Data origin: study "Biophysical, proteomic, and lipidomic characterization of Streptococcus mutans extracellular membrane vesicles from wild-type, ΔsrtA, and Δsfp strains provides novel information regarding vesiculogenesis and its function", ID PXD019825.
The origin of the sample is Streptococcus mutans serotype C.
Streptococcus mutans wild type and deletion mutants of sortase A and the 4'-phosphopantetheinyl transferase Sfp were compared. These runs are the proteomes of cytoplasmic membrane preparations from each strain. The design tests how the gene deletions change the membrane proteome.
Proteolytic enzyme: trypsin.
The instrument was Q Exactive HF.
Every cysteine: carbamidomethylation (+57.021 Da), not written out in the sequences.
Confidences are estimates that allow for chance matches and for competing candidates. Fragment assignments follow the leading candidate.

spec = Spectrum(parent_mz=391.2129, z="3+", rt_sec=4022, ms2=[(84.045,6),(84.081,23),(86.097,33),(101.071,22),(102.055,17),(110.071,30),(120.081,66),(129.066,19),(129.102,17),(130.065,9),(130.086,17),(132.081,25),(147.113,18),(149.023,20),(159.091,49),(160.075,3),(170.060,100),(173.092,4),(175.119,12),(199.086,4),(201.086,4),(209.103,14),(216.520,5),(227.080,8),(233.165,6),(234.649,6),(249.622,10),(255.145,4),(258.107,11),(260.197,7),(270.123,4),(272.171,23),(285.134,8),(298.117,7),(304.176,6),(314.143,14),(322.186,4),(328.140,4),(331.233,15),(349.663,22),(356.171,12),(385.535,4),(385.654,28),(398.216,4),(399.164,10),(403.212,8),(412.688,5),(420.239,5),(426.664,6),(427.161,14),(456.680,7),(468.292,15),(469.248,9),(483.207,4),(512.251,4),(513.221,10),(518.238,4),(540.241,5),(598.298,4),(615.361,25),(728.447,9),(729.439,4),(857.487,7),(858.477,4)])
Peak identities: y1 +K at 147.113; y2 +L at 260.197; y3 +A at 331.233; y4 +H at 468.292; y4^2 at 234.649; y5 +F at 615.361; y6 +I at 728.447; y7 +E at 857.487; y1-H2O at 129.102; y1-NH3 at 130.086; y7-H2O^2 at 420.239; precursor-NH3^3 at 385.535; int GAE at 258.107; int HAL at 322.186; int FHA at 356.171; int IFH at 398.216; Imm-E-H2O at 84.045; Imm-K-NH3 at 84.081; Imm-L/I at 86.097; Imm-E at 102.055; Imm-H at 110.071; Imm-F at 120.081; Imm-W at 159.091
Leading candidate: WGAEIFHALK
Estimated confidence: very strong, 99%
Molecular formula: C57H82N14O13; Precursor error: -1.5 ppm; Share of listed intensity explained: 45%; Bonds covered: 7 of 9; Precursor neutral mass: 1170.617 Da